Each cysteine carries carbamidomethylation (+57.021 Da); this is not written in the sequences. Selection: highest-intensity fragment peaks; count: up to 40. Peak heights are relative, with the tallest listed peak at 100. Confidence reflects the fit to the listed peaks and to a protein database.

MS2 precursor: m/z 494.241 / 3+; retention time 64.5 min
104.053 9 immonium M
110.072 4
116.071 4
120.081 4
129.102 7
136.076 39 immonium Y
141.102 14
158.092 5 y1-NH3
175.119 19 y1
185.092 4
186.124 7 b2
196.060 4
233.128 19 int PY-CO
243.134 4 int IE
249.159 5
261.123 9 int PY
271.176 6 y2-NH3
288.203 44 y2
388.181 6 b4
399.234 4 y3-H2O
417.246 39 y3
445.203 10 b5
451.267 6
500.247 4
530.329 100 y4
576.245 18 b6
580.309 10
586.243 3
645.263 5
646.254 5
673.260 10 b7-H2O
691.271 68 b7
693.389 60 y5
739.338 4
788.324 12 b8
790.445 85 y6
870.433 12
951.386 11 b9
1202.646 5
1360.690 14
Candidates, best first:
1. GKSDGMDPYIELR (0.99)
Share of listed intensity explained: 84%; Bonds covered: 10 of 12; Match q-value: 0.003; Residues whose order the peaks leave open: G1-K2, S3-D4

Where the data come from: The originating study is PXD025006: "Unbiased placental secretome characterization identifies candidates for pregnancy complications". The sample was sourced from Mus musculus. The peptides result from digestion with trypsin. Which instrument? Q Exactive.